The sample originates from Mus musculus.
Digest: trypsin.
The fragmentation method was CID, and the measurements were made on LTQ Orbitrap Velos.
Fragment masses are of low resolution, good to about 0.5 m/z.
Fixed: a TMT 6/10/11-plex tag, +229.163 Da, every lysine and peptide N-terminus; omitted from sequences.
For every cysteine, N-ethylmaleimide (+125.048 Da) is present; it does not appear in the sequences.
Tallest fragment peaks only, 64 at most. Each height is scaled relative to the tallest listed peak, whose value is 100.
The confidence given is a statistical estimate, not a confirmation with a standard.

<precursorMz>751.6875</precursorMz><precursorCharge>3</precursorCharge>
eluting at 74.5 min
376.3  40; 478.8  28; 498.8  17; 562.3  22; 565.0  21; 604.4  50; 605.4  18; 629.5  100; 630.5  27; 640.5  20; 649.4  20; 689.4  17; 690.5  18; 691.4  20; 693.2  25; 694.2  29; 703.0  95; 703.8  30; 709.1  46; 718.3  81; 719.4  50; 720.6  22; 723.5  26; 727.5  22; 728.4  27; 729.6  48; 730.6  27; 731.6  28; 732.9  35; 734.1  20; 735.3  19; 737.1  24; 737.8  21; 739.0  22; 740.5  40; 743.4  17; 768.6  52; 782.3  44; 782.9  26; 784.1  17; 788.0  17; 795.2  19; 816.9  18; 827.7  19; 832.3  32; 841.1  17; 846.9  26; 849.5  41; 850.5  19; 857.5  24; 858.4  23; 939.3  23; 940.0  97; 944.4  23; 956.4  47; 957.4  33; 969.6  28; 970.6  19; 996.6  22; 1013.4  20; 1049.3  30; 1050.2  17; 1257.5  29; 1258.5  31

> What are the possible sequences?
EAAQCVGDEFMNCK (99%)

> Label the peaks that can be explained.
376.3  y1
565.0  b8^2
604.4  y2
605.4  y2 M+1
629.5  b9^2
649.4  y8^2
703.0  b10^2
718.3  y3
768.6  b11^2
849.5  y4
850.5  y4 M+1
857.5  b5
956.4  b6
957.4  b6 M+1
996.6  y5
1257.5  b9